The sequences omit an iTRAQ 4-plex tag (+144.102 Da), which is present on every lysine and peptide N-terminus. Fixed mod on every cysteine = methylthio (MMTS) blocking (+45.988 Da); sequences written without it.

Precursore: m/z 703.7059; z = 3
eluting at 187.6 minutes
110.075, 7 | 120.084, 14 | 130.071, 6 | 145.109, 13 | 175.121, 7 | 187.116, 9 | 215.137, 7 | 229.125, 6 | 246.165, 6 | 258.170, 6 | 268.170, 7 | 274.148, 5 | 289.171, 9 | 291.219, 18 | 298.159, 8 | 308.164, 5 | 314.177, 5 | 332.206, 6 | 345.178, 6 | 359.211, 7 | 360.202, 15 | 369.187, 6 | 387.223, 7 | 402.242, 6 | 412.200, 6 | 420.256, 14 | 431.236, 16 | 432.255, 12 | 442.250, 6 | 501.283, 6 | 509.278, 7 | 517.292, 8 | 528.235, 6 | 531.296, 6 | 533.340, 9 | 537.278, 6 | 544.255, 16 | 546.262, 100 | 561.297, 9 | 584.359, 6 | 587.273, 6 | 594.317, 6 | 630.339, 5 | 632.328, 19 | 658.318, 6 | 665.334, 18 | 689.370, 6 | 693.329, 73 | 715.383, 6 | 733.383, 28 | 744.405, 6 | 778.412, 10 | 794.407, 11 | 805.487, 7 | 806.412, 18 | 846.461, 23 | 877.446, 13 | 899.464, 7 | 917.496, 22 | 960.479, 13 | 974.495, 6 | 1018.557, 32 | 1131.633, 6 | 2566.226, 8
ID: GSAADFLATLTALTAESVAR
Confidence: very strong, 99%
Not ruled out: -
Modified residues: only the fixed ones
Elemental formula: C89[13C]3H153N24[15N]O31
Calculated monoisotopic mass: 2108.1235 Da
Explained intensity: 59%
Backbone bonds with an ion: 15 of 19
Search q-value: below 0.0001
Stretches of unproven order: G1-A3, S17-A19
Identified fragments: 546.262 [b5] | 693.329 [b6] | 1018.557 [y10] | 733.383 [y7] | 846.461 [y8] | 917.496 [y9] | 632.328 [y6] | 806.412 [b7] | 665.334 [a6] | 431.236 [b4] | 360.202 [b3] | 877.446 [b8] | 145.109 [intact tag] | 960.479 [b9-H2O] | 432.255 [y4] | 561.297 [y5] | 215.137 [int(TL)] | 175.121 [y1] | 387.223 [int(ATLT)] | 332.206 [a3] | 1131.633 [y11]

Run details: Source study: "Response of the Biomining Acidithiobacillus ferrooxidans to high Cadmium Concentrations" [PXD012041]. Sample from Acidithiobacillus ferrooxidans ATCC 53993. The study asks how the biomining acidophile Acidithiobacillus ferrooxidans ATCC 53993 copes with high cadmium concentrations. Cells grown without cadmium, cells adapted to 100 mM CdSO4 and cells given a 60 min shock in 75 mM CdSO4 were compared by iTRAQ 4-plex quantitative proteomics. The three labelled samples were pooled into one mix, which was injected three times as technical replicates. The sample: strain: ATCC 53993; material: cells; itraq mix: control (114), adapted to 100 mM CdSO4 (115), 60 min shock in 75 mM CdSO4 (116). enzyme=trypsin. The instrument was TripleTOF 5600.